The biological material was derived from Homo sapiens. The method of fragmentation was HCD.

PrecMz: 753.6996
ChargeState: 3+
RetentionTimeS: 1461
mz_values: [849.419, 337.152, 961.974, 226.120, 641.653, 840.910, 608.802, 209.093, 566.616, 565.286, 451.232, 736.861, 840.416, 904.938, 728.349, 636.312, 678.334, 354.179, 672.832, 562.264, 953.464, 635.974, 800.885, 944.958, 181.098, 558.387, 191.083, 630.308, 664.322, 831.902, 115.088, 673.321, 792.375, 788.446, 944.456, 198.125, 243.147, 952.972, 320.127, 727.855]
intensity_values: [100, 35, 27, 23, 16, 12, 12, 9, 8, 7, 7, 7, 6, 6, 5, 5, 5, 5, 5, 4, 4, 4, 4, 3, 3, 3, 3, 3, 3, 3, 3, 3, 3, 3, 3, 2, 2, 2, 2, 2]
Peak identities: 558.387: y(4), 788.446: y(6) +DD, 565.286: y(9)^2 +PED, 608.802: y(10)^2 +S, 672.832: y(11)^2 +Q, 736.861: y(12)^2 +Q, 800.885: y(13)^2 +Q, 849.419: y(14)^2 +P, 961.974: y(16)^2 +PQ, 641.653: y(16)^3, 209.093: b(2) +[Gln->pyro-Glu]-QP, 337.152: b(3) +Q, 562.264: b(5) +PQ, 664.322: y(11)-NH3^2, 727.855: y(12)-H2O^2, 728.349: y(12)-NH3^2, 792.375: y(13)-NH3^2, 840.416: y(14)-H2O^2, 840.910: y(14)-NH3^2, 904.938: y(15)-NH3^2, 952.972: y(16)-H2O^2, 953.464: y(16)-NH3^2, 191.083: b(2)-H2O, 320.127: b(3)-NH3, 181.098: a(2), 198.125: internal PQ-CO, 226.120: internal PQ, 354.179: internal QPQ, 451.232: internal PQPQ
Assignment: [Gln->pyro-Glu]-QPQPQPQQQSPEDDDRKVR
Confidence: very strong
Elemental formula: C93H147N31O35
Theoretical neutral mass: 2258.0676 Da
Intensity explained: 89%
Backbone bonds with an ion: 10 of 18
Protein: Basic leucine zipper transcriptional factor ATF-like 3 (BATF3, Q9NR55)
Location: 22-40
Taxon: Homo sapiens
Residues whose order the peaks leave open: Q1-P2, P4-Q5, P11-D13, R16-R19